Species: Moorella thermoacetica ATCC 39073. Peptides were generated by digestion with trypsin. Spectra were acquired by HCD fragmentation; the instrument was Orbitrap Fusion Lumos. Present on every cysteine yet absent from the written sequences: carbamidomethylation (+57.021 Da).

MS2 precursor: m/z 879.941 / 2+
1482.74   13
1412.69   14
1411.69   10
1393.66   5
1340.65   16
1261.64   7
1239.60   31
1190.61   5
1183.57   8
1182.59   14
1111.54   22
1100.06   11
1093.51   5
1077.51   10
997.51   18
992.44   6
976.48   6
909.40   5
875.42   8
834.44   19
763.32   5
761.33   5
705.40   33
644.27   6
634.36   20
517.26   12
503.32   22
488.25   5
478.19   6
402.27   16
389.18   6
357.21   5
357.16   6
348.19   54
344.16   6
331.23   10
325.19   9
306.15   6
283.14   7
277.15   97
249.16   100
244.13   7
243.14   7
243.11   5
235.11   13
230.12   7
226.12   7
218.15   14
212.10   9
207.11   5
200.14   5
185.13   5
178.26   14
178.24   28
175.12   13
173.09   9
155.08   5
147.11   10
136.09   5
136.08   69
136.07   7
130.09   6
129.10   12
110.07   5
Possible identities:
* LYAATGANYEAMTALAK, probability 99%
Calculated mass: 1757.8658 Da; Cleavages seen: 15 of 16; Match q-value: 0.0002; Protein: Corrinoid/iron-sulfur protein large subunit (acsC, Q07340); Taxon: Moorella thermoacetica; Termini: one end was not made by the enzyme; Stretches of unproven order: L1-Y2
Matched peaks: y1-H2O (129.10) | y1-NH3 (130.09) | Imm-Y (136.08) | y1 (147.11) | internal-AT-H2O (155.08) | internal-AT (173.09) | internal-AL (185.13) | y2-H2O (200.14) | internal-YA-CO (207.11) | internal-ATG-H2O (212.10) | y2 (218.15) | internal-AAT-H2O (226.12) | internal-ATG (230.12) | internal-YA (235.11) | internal-GAN (243.11) | internal-AAT (244.13) | a2 (249.16) | b2 (277.15) | internal-YAA (306.15) | y3 (331.23) | internal-TGAN (344.16) | b3 (348.19) | internal-TALA (357.21) | y4 (402.27) | internal-ANYE (478.19) | y5 (503.32) | y6 (634.36) | y7 (705.40) | y8 (834.44) | y9 (997.51) | y10 (1111.54) | y11 (1182.59) | y12 (1239.60) | y13 (1340.65) | y14 (1411.69) | y14 isotope (1412.69) | y15 (1482.74)